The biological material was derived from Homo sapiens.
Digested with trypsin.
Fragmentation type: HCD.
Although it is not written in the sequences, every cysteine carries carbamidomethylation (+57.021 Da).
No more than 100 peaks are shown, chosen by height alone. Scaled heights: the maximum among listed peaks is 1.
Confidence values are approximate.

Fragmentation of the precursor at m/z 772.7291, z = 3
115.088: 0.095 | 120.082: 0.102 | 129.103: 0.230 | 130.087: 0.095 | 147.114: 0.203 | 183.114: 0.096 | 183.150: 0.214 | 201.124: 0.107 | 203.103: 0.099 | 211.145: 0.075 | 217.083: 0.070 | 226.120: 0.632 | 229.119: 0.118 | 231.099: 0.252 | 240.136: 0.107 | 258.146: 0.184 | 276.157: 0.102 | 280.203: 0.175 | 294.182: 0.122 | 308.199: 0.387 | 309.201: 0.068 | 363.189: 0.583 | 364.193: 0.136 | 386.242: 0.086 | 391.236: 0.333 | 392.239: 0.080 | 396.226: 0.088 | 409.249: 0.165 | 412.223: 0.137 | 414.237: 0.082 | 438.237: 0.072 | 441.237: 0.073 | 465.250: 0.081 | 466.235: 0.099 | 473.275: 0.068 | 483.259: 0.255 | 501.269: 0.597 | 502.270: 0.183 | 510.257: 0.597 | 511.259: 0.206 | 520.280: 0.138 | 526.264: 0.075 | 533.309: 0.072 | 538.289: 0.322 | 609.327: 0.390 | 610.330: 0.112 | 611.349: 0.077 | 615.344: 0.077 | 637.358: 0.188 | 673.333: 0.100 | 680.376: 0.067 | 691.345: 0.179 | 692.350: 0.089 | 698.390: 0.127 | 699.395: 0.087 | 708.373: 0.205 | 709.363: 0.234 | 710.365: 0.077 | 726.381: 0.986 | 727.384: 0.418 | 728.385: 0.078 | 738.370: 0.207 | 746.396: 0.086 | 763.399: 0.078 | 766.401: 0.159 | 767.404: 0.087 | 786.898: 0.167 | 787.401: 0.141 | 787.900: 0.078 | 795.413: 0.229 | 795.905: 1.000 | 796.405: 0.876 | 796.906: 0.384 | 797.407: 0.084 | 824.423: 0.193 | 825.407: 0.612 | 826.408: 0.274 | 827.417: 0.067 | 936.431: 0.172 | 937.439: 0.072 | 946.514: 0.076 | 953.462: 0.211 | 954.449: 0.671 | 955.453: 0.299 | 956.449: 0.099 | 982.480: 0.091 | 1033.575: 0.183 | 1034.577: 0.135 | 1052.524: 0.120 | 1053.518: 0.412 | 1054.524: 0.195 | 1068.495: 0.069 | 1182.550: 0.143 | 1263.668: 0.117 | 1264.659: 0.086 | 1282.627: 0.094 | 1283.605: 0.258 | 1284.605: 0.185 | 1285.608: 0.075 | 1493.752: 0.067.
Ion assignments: 120.082 -> imm(F), 129.103 -> y1-18, 130.087 -> y1-17, 147.114 -> y1, 183.114 -> internal SL-18, 183.150 -> internal LP-28, 201.124 -> internal SL, 203.103 -> internal TE-28, 211.145 -> internal LP, 217.083 -> internal ES, 226.120 -> b2-18, 229.119 -> internal EV, 231.099 -> internal TE, 258.146 -> y2-18, 276.157 -> y2, 308.199 -> internal PPI, 309.201 -> internal PPI iso1, 363.189 -> y3, 364.193 -> y3 iso1, 386.242 -> internal KGSL, 409.249 -> internal PPIT, 412.223 -> b8^2+, 441.237 -> internal PITE, 473.275 -> a5, 483.259 -> b5-18, 501.269 -> b5, 502.270 -> b5 iso1, 510.257 -> y4, 511.259 -> y4 iso1, 533.309 -> internal PQPPI, 538.289 -> internal PPITE, 609.327 -> y5, 610.330 -> y5 iso1, 637.358 -> internal PPITEV, 698.390 -> a7, 699.395 -> a7 iso1, 708.373 -> b7-18, 709.363 -> b7-17, 710.365 -> b7-17 iso1, 726.381 -> b7, 727.384 -> b7 iso1, 728.385 -> b7 iso2, 738.370 -> y6, 746.396 -> b14^2+, 786.898 -> y14-18^2+, 787.401 -> y14-18^2+ iso1, 787.900 -> y14-18^2+ iso2, 795.905 -> y14^2+, 796.405 -> y14^2+ iso1, 796.906 -> y14^2+ iso2, 797.407 -> y14^2+ iso3, 825.407 -> y7, 826.408 -> y7 iso1, 827.417 -> y7 iso2, 936.431 -> y8-18, 937.439 -> y8-18 iso1, 954.449 -> y8, 955.453 -> y8 iso1, 956.449 -> y8 iso2, 1033.575 -> b10, 1034.577 -> b10 iso1, 1053.518 -> y9, 1054.524 -> y9 iso1, 1182.550 -> y10, 1263.668 -> b12, 1283.605 -> y11, 1284.605 -> y11 iso1, 1285.608 -> y11 iso2, 1493.752 -> y13
Suggested sequence: DKGSLPQPPITEVESQ[+0.9840]VFSEK
Match confidence: very high
Calculated mass: 2315.1533 Da
Precursor mass error: +5.3 ppm
Explained intensity: 82%
Protein: Zinc finger protein 232 (ZNF232, Q9UNY5)
Precursor neutral mass: 2315.165 Da
Order taken from the database: D1-L5, P6-Q7, P9-I10